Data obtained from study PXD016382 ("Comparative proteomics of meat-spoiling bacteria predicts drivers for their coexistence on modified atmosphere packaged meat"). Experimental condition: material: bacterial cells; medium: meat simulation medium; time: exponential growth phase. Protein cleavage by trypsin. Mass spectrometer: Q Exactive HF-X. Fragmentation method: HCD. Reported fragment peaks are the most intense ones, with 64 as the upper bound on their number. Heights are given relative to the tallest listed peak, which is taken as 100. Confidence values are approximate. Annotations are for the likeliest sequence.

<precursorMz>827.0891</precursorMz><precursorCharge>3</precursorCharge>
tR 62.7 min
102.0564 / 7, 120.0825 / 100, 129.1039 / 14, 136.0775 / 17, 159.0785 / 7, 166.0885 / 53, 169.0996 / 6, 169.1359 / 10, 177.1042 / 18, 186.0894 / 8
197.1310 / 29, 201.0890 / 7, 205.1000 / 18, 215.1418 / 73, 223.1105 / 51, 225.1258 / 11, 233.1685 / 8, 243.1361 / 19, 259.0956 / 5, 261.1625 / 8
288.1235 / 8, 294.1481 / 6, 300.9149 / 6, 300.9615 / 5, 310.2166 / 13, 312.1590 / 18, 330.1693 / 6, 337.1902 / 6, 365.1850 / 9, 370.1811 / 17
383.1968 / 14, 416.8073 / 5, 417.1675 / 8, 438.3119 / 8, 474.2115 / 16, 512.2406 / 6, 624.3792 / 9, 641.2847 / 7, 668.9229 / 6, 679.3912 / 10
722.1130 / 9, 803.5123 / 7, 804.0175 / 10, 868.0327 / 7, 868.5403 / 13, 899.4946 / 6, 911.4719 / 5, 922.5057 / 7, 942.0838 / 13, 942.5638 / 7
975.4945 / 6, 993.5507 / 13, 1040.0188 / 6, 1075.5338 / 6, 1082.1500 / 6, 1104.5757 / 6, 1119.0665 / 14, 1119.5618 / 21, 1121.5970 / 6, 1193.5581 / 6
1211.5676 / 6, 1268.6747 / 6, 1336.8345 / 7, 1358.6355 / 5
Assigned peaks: a1 102.0564 | imm. F 120.0825 | imm. Y 136.0775 | internal SA 159.0785 | y1 166.0885 | internal PV-CO 169.1359 | internal PV 197.1310 | internal AE 201.0890 | y2-H2O 205.1000 | a2 215.1418 | y2 223.1105 | b2-H2O 225.1258 | internal IF-CO 233.1685 | b2 243.1361 | internal EE 259.0956 | internal IF 261.1625 | internal SAE 288.1235 | internal PVI 310.2166 | b3-H2O 312.1590 | b3 330.1693 | y3 370.1811 | b4-H2O 383.1968 | internal SAEE 417.1675 | internal KPVI 438.3119 | b5-H2O 512.2406 | b6-H2O 641.2847 | y6 679.3912 | y8 922.5057 | y16 2+ 975.4945 | y9 993.5507 | y17 2+ 1040.0188 | y18 2+ 1075.5338 | y10-NH3 1104.5757 | y19 2+ 1119.0665 | y19 2+ isotope 1119.5618 | y10 1121.5970 | b10-H2O 1193.5581 | b10 1211.5676 | y11 1268.6747 | b11 1358.6355
Candidate: ELSAEEFNKYFQADKPVIFGF
Est. probability: 0.99
Modifications: none
Molecular formula: C118H167N25O34
Precursor error: +14.0 ppm
Stretches of unproven order: E1-L2, E6-Y10, D14-K15, P16-I18